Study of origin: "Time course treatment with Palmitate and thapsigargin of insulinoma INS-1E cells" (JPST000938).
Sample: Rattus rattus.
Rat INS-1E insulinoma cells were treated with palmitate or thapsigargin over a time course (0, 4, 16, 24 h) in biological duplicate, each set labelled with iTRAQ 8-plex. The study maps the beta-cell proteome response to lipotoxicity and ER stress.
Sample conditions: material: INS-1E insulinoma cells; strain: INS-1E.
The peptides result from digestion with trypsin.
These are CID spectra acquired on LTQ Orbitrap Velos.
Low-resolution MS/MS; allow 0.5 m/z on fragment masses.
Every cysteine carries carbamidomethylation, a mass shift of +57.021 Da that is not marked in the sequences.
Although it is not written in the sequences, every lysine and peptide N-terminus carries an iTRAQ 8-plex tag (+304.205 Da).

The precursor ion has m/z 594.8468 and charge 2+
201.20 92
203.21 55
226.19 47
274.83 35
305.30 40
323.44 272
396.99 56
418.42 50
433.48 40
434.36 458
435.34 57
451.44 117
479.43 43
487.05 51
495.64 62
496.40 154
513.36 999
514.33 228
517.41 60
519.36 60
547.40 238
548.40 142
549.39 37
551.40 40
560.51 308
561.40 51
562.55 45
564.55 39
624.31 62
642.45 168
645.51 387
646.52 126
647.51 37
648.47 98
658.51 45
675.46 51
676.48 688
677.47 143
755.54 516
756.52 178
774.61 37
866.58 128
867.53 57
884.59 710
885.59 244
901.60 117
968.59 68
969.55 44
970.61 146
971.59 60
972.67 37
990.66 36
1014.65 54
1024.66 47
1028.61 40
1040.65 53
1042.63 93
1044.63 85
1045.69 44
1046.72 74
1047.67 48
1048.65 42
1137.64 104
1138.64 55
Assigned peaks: 434.36 = b1, 435.34 = b1 iso1, 496.40 = y4-NH3, 513.36 = y4, 514.33 = y4 iso1, 519.36 = a2, 547.40 = b2, 642.45 = y5, 648.47 = a3, 658.51 = b3-H2O, 676.48 = b3, 677.47 = b3 iso1, 755.54 = y6, 756.52 = y6 iso1, 884.59 = b5-NH3, 885.59 = b5-NH3 iso1, 901.60 = b5, 1014.65 = b6
Assignment: ELEPQLR, firm
Theoretical neutral mass: 1187.6817 Da
Precursor mass error: -2.2 ppm
Intensity explained: 59%
Cleavages seen: 5 of 6
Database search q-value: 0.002